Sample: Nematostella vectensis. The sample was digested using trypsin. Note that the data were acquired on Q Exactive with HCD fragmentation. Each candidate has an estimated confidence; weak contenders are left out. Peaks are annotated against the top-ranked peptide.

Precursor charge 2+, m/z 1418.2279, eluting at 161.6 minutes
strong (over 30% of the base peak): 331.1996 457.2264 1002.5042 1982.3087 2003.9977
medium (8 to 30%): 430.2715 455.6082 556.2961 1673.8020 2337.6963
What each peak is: 331.20 y3, 430.27 y4, 457.23 b4, 556.30 b5, 1002.50 y18²⁺, 2004.00 y18
Sequence: LVEDVLYPPFEDGWGDTLFLVVPSK - 60%